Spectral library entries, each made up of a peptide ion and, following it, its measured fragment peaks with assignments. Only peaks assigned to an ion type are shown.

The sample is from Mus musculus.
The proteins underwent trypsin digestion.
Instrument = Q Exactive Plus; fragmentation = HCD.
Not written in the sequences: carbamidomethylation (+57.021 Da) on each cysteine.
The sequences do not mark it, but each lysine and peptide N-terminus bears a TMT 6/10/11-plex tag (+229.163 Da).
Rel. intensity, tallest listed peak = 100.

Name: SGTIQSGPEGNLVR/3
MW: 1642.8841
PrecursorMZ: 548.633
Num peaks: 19
101.071 24 Q immonium
158.092 14 y1-NH3
175.118 56 y1
199.107 12 PE-CO internal
227.102 12 PE internal
230.169 76 cleaved tag
374.222 10 b2
392.717 11 y7²⁺
447.274 23 a3
457.259 18 b3-H2O
475.269 100 b3
558.334 35 y5
560.358 18 a4
588.353 42 b4
687.375 21 y6
716.410 15 b5
784.427 26 y7
841.448 13 y8
928.480 20 y9
Estimated confidence: very strong, 99%

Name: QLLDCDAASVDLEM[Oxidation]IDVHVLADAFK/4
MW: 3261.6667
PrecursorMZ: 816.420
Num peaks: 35
110.071 31 H immonium
120.080 15 F immonium
133.042 15 C(cam) immonium
159.076 12 AS internal
159.112 23 SV-CO internal
187.107 13 SV internal
201.122 19 LD-CO internal
209.139 14 VH-CO internal
229.117 28 LD internal
230.169 46 cleaved tag
237.133 25 VH internal
276.063 46 DC internal
277.084 11 EM[Oxidation] internal
302.133 21 SVD internal
350.214 27 HVL internal
352.159 11 DVH internal
358.159 13 DLE internal
358.227 43 b1
376.274 69 y1
391.089 30 DCD internal
471.310 87 b2
505.194 12 DLEM[Oxidation] internal
523.342 63 y2
584.394 100 b3
594.378 61 y3
699.420 85 b4
709.404 36 y4
780.440 50 y5
893.524 59 y6
974.475 68 b6
992.592 30 y7
1045.512 28 b7
1116.550 18 b8
1129.650 28 y8
1185.572 22 b19²⁺
Estimated confidence: very strong, 99%

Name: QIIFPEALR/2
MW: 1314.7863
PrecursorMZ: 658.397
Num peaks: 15
120.081 23 F immonium
158.092 20 y1-NH3
175.118 50 y1
230.169 100 cleaved tag
298.139 11 PEA internal
330.233 14 a1
358.227 34 b1
359.238 15 y3
443.316 7 a2
471.311 24 b2
584.396 26 b3
731.462 21 b4
732.401 7 y6
845.484 10 y7
958.567 13 y8
Estimated confidence: very strong, 99%

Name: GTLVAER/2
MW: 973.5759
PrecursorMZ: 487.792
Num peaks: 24
102.055 9 E immonium
112.087 8 R-NH3 immonium
158.092 16 y1-NH3
173.091 4 AE-CO internal
175.118 100 y1
201.086 7 AE internal
230.169 21 cleaved tag
287.134 9 y2-NH3
287.190 7 b1
358.171 10 y3-NH3
360.242 4 a2
375.197 4 y3
388.237 17 b2
473.327 14 a3
474.264 5 y4
478.788 5 parent-H2O²⁺
501.321 50 b3
572.396 9 a4
587.348 5 y5
600.389 46 b4
671.426 26 b5
688.396 4 y6
772.471 6 a6
800.474 9 b6
Estimated confidence: very strong, 99%

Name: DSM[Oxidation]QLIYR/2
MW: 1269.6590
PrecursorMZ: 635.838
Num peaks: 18
101.071 3 Q immonium
112.087 3 R-NH3 immonium
136.075 16 Y immonium
158.092 7 y1-NH3
175.119 29 y1
230.170 31 cleaved tag
321.154 9 y2-NH3
338.182 3 y2
345.196 10 b1
404.233 6 a2
432.228 3 b2
515.264 5 b3-CH4SO
603.836 100 parent-CH4SO²⁺
643.322 13 b4-CH4SO
707.320 3 b4
756.407 12 b5-CH4SO
862.475 11 y7-CH4SO
869.487 6 b6-CH4SO
Estimated confidence: very strong, 99%

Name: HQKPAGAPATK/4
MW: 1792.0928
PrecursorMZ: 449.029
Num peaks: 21
141.102 27 PA-CO internal
169.097 21 PA internal
226.118 13 PAG internal
230.169 100 cleaved tag
248.147 13 b2²⁺
284.852 19 b3³⁺
314.204 18 y4-H2O²⁺
323.209 16 y4²⁺
340.882 8 b5³⁺
359.889 19 b6³⁺
367.228 22 b1
376.274 45 y1
426.775 75 b3²⁺
477.322 68 y2
495.285 13 b2
510.819 15 b5²⁺
530.351 16 y3-H2O
539.331 66 b6²⁺
548.359 38 y3
574.849 48 b7²⁺
645.411 14 y4
Estimated confidence: very strong, 99%